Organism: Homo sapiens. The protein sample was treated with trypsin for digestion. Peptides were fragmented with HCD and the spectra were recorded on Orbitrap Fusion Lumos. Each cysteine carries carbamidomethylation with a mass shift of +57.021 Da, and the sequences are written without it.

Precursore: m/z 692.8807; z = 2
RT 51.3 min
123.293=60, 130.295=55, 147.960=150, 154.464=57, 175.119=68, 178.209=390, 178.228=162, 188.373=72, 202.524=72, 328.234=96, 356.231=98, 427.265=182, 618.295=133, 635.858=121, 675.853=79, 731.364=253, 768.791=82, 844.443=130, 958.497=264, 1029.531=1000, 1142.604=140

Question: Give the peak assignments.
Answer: 175.12 -> y(1); 618.30 -> y(5); 731.36 -> y(6); 844.44 -> y(7); 958.50 -> y(8); 1029.53 -> y(9); 1142.60 -> y(10); 356.23 -> b(2); 427.27 -> b(3); 328.23 -> a(2)

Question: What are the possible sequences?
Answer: K[+114.0429]LANLINAEER 0.99

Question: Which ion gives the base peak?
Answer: m/z 1029.531 is identified as y(9), representing the last 9 residues (ANLINAEER), charge 1+.

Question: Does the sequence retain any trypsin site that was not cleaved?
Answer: Zero missed sites.

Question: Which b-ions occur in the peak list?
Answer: b2 and b3.